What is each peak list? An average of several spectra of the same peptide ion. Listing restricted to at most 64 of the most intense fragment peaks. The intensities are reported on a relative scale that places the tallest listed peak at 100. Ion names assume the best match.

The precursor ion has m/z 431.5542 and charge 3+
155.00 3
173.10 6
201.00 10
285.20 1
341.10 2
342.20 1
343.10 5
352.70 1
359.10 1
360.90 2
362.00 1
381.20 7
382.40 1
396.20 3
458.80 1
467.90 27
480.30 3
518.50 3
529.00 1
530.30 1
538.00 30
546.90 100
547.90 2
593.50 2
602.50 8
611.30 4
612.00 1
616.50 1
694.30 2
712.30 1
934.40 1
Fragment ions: 381.20 is y3+ +PHK, 480.30 is y4+ +V, 593.50 is y5+ +I, 467.90 is y8++ +PDE, 518.50 is y9++ +T, 546.90 is y10++ +G, 611.30 is y11++ +E, 201.00 is b2+ +AE, 359.10 is b4+ +GT, 538.00 is y10-H2O++, 602.50 is y11-H2O++, 173.10 is a2+, 382.40 is y3+ M+1
Best match: AEGTPDEIVPHK [0.99]
Mods: none; Molecular formula: C56H89N15O20; Matched intensity: 86%; Backbone bonds with an ion: 7 of 11; Source protein: Glucose-6-phosphate isomerase (pgi1, P78917); Residues: 452-463; Protein's organism: Schizosaccharomyces pombe

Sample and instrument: Biological source: Schizosaccharomyces pombe. Ion dissociation was performed by CID. Fragment masses are of low resolution, good to about 0.5 m/z.